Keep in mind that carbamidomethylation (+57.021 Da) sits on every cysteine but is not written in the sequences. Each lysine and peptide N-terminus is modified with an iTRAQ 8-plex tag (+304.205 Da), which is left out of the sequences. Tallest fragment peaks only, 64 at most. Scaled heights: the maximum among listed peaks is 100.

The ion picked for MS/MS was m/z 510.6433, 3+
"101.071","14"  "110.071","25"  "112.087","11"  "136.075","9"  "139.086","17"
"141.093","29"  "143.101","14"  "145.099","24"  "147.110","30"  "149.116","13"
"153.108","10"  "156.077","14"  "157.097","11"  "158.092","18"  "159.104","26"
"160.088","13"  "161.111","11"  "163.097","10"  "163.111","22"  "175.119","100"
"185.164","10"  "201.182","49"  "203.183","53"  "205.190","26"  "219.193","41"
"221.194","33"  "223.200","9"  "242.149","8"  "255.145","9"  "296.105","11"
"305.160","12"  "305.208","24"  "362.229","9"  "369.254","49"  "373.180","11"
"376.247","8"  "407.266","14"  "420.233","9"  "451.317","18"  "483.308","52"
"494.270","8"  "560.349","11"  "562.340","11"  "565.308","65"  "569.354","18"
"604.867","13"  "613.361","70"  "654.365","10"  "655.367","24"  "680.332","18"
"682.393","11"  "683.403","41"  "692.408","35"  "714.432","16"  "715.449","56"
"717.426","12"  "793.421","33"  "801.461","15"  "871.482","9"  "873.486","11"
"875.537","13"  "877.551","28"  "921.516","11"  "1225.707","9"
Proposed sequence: KLDATAFR
Match confidence: secure
Other candidates: none
Mods: only the fixed ones
Chemical formula: C55[13C]14H116N18[15N]2O18
Theoretical neutral mass: 1528.9187 Da
Precursor mass error: -6.9 ppm
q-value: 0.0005
Matched peaks: 175.119 -> y1 | 565.308 -> y5 | 483.308 -> b3²⁺ | 369.254 -> b1²⁺ | 793.421 -> y7 | 305.208 -> intact tag | 680.332 -> y6 | 158.092 -> y1-NH3 | 569.354 -> b5²⁺ | 604.867 -> b6²⁺ | 305.160 -> y2-NH3 | 112.087 -> Imm-R-NH3 | 560.349 -> b5-H2O²⁺ | 494.270 -> y4

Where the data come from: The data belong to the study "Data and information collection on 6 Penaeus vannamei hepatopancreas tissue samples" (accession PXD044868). The material is from Penaeus vannamei. The sample: material: hepatopancreas; treatment: white spot syndrome virus infection; time: 12 h post infection. Protease used: trypsin. Instrument: Q Exactive HF.